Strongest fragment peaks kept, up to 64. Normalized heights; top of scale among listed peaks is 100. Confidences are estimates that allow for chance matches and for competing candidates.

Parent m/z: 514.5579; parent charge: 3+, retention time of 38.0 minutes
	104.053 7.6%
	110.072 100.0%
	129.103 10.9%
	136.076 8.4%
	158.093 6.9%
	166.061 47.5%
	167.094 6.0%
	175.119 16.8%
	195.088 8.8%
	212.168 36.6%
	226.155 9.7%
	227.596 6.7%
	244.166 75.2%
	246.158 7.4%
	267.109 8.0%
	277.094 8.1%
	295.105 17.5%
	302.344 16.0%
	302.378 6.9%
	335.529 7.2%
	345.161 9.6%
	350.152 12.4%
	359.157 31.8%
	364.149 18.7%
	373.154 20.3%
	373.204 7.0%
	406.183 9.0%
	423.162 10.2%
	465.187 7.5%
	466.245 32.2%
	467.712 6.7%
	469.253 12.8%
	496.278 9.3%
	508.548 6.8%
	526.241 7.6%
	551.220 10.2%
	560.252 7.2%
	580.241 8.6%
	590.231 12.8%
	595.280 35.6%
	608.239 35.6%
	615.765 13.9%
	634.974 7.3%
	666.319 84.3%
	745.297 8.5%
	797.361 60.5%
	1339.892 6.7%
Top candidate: (fo)-HEQGAGHMAEGYAR
Conf.: probable
Alternatives: nothing close
Modified residues: formylation on the N-terminus
Molecular formula: C63H92N22O22S
Monoisotopic mass: 1540.6477 Da
Explained intensity: 68%
Bond coverage: 11 of 13
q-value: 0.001
Protein match: Acetolactate synthase catalytic subunit, mitochondrial (ILV2, P07342)
Organism: Saccharomyces cerevisiae
Neutral mass: 1540.652 Da
Labelled peaks: 104.05 imm(M); 110.07 imm(H); 136.08 imm(Y); 158.09 y1-NH3; 166.06 b1; 167.09 int. GH-CO; 175.12 y1; 195.09 int. GH; 246.16 y2; 267.11 a2; 277.09 b2-H2O; 295.11 b2; 364.15 b7-H2O(2+); 373.15 b7(2+); 423.16 b3; 465.19 b9-H2O(2+); 466.25 y4; 467.71 y8(2+); 508.55 parent-H2O(3+); 551.22 b5; 560.25 y11(2+); 590.23 b6-H2O; 595.28 y5; 608.24 b6; 615.77 y12-NH3(2+); 666.32 y6; 745.30 b7; 797.36 y7

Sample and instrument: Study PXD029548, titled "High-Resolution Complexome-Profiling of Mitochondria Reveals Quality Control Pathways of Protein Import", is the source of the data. The sample analysed here came from Saccharomyces cerevisiae. Complexome profiling of yeast mitochondria: digitonin-solubilised mitochondrial protein assemblies were separated by blue native gel electrophoresis, the gel lane was cryo-sliced into 0.3 mm slices and each slice was analysed by quantitative LC-MS to build abundance-mass profiles for the mitochondrial proteome. The profiles were used to find assemblies and quality-control factors at the protein import gate. Sample details: material: isolated mitochondria; extract: digitonin-solubilised protein complexes, blue native gel slice; fraction: gel slice 113. The digesting enzyme was trypsin. Data were collected on Orbitrap Exploris 480.